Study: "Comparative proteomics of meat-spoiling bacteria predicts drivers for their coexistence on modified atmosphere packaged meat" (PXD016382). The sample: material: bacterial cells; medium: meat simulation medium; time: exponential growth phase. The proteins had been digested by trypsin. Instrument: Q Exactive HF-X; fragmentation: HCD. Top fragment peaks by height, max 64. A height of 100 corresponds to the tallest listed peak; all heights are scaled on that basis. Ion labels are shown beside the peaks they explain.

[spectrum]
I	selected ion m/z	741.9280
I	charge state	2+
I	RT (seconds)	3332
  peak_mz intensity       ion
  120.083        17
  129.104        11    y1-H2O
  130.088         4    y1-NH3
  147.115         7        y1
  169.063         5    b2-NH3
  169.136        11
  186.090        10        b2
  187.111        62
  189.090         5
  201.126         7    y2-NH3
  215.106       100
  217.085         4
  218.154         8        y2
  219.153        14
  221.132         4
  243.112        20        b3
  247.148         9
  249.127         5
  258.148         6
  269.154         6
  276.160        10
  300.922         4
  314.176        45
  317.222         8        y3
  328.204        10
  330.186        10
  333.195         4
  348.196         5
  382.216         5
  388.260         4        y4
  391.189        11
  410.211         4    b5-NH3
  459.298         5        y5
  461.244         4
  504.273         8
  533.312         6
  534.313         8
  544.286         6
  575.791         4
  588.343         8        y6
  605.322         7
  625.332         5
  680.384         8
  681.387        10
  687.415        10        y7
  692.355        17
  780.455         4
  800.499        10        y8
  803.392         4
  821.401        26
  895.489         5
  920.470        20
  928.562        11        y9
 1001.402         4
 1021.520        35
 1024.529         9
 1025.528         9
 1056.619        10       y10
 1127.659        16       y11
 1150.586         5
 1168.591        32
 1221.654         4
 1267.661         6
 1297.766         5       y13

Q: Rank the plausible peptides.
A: GQGLAQQLVEAAVAK (confidence 0.99)
Probably co-isolated: DVVFTVESTLDEK, charge 2, m/z 741.38; its peaks: b2 (215.11); y2 (276.16); b3 (314.18); y3 (391.19); b4 (461.24); y4 (504.27); y5 (605.32); y6 (692.36); y7 (821.40); y8 (920.47); y9 (1021.52); y10 (1168.59); y11 (1267.66)